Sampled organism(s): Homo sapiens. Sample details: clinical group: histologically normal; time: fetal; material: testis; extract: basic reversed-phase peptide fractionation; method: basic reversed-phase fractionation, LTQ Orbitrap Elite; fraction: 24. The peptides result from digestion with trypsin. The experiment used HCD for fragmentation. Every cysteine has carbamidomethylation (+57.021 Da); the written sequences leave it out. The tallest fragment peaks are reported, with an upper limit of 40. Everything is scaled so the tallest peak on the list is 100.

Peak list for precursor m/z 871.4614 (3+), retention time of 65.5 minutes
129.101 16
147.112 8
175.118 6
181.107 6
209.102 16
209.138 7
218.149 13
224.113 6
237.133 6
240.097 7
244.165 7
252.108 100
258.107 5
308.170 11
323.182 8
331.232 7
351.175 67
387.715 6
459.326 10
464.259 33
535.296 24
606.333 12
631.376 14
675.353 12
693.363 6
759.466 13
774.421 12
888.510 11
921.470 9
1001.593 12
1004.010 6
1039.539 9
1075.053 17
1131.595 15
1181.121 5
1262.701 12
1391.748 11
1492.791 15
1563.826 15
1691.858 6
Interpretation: [Carbamyl]-AHVLAASVEQATENFLEKGDKIAK - 0.99
Chemical formula: C114H186N32O38 | Mass error: +0.7 ppm | Intensity explained: 91% | From protein: Catenin alpha-1 (CTNNA1, P35221) | Protein positions: 58-81 | Species: Homo sapiens | Order not fixed by the main ion series: A1-H2, V8-E9, N14-F15, G19-D20
Identified fragments: [(129.101, "y1-H2O"), (147.112, "y1"), (209.138, "int. HV-CO"), (218.149, "y2"), (224.113, "a2"), (237.133, "int. HV"), (240.097, "int. EQ-H2O"), (252.108, "b2"), (258.107, "int. EQ"), (323.182, "a3"), (331.232, "y3"), (351.175, "b3"), (387.715, "b8-H2O^2"), (459.326, "y4"), (464.259, "b4"), (535.296, "b5"), (606.333, "b6"), (631.376, "y6"), (675.353, "b7-H2O"), (693.363, "b7"), (759.466, "y7"), (774.421, "b8-H2O"), (888.510, "y8"), (921.470, "b9"), (1001.593, "y9"), (1004.010, "y18^2"), (1039.539, "y19^2"), (1075.053, "y20^2"), (1131.595, "y21^2"), (1181.121, "y22^2"), (1262.701, "y11"), (1391.748, "y12"), (1492.791, "y13"), (1563.826, "y14")]